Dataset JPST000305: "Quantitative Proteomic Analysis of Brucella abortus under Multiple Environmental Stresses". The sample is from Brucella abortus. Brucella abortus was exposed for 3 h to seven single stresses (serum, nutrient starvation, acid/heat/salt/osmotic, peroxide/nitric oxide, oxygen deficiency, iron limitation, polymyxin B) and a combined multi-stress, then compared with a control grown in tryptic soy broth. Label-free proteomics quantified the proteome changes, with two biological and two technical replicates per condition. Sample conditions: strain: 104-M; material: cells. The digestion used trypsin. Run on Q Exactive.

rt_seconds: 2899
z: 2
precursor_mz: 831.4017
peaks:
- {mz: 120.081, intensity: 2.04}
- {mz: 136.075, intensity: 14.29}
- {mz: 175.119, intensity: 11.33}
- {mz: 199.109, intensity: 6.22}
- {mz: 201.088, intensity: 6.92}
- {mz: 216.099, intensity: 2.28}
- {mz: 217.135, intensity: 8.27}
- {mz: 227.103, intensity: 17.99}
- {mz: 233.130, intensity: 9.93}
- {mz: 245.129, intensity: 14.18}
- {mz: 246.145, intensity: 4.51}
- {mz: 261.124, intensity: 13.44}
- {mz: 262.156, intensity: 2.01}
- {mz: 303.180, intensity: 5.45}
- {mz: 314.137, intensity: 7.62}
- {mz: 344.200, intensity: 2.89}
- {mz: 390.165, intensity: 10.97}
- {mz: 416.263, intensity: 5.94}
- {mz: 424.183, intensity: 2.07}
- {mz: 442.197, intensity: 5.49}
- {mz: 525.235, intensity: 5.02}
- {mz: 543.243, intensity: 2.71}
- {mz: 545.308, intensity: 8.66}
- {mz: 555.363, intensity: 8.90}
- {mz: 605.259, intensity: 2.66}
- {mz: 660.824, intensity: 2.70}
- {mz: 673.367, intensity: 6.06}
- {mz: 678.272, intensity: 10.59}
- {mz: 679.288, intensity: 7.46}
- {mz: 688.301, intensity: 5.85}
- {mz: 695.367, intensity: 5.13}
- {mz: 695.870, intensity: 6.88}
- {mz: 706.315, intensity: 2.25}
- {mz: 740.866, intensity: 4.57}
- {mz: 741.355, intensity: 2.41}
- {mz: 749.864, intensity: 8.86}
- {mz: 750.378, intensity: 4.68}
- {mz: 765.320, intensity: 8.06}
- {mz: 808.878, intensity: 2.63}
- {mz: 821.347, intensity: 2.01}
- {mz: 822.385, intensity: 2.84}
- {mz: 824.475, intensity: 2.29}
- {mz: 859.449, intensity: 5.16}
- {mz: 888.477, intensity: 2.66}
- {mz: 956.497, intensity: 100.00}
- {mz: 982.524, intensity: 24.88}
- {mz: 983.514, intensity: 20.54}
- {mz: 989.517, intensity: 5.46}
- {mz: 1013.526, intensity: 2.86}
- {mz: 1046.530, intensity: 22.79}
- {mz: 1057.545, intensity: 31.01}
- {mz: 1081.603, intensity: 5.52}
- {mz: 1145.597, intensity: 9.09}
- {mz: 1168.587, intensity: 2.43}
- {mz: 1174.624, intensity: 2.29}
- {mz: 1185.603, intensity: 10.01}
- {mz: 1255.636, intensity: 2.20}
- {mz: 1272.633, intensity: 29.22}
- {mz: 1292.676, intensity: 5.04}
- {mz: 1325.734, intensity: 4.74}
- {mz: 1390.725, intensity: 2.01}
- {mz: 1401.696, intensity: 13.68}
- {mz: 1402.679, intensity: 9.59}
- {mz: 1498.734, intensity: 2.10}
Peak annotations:
175.12,y(1)
303.18,y(2)
416.26,y(3)
545.31,y(4)
673.37,y(5)
859.45,y(6)
956.50,y(7)
1057.55,y(8)
1185.60,y(9)
1272.63,y(10)
1401.70,y(11)
1498.73,y(12)
749.86,y(12)++
261.12,b(2)
390.17,b(3)
605.26,b(5)
706.32,b(6)
1168.59,y(9)-NH3
740.87,y(12)-H2O++
741.36,y(12)-NH3++
688.30,b(6)-H2O
233.13,a(2)
822.39,parent-H2O++
199.11,internal TP
216.10,internal SQ
227.10,internal PE
314.14,internal PES
442.20,internal PESQ
543.24,internal PESQT
136.08,Imm-Y
Potential peptides:
1. YPESQTPWQEIQR 0.99
Mods: none
Formula: C74H108N20O24
Matched intensity: 61%
Bonds covered: 12 of 12
From protein: Dehydratase, IlvD/Edd family (BruAb2_0293, Q579F7)
Protein's organism: Brucella abortus
Residues the ladder does not order: none
Likely also present: AEAPFVGTGM[Oxidation]EPIVAR (2+, m/z 830.92): b(2) 201.09, y(5) 555.36, y(9) 989.52, y(10) 1046.53, y(11) 1145.60, y(12) 1292.68